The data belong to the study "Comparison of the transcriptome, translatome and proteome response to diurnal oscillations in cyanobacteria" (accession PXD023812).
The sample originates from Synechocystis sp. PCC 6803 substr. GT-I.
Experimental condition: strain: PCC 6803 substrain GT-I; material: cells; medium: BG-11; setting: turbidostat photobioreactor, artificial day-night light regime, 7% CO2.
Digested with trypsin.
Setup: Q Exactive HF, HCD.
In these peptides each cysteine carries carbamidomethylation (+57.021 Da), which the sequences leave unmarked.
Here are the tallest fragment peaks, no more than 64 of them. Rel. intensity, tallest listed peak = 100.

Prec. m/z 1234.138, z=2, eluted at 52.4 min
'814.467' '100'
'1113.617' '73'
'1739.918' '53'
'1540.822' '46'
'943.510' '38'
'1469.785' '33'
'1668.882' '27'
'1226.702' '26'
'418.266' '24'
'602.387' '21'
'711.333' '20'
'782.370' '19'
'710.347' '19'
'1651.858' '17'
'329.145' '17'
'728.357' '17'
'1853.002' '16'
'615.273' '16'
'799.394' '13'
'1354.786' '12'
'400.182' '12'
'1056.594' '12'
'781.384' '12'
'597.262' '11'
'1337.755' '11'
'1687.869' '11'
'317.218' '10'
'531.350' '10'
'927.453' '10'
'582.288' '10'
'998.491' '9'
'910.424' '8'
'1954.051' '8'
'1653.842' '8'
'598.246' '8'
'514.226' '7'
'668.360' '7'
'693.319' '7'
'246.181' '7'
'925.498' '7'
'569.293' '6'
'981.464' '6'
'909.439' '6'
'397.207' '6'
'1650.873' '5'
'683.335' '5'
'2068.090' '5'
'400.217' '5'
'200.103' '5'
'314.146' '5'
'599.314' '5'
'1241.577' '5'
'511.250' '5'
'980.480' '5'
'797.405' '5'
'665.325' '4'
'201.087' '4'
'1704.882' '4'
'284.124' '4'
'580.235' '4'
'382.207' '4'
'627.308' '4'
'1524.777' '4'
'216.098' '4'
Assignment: AEQANTLAQADQLGLEPDALTAVK
Estimated probability: 99%
PTMs: none | Monoisotopic mass: 2466.2602 Da | Taxon: Synechocystis sp. | Neutral mass: 2466.261 Da
Ions assigned:
mz,ion
200.103,int(QA)
201.087,b2
216.098,int(NT)
246.181,y2
284.124,int(PDA)
314.146,int(QAN)
317.218,y3
329.145,b3
397.207,int(GLEP)
400.182,b4
400.217,int(ANTL)
418.266,y4
514.226,b5
531.350,y5
569.293,int(PDALTA)
597.262,b6-H2O
598.246,b6-NH3
602.387,y6
615.273,b6
710.347,b7-H2O
711.333,b7-NH3
728.357,b7
781.384,b8-H2O
782.370,b8-NH3
799.394,b8
814.467,y8
909.439,b9-H2O
910.424,b9-NH3
925.498,y9-H2O
927.453,b9
943.510,y9
980.480,b10-H2O
981.464,b10-NH3
998.491,b10
1056.594,y10
1113.617,y11
1226.702,y12
1241.577,b12
1469.785,y14
1524.777,b15
1540.822,y15
1650.873,y16-H2O
1651.858,y16-NH3
1668.882,y16
1739.918,y17
1853.002,y18
1954.051,y19
2068.090,y20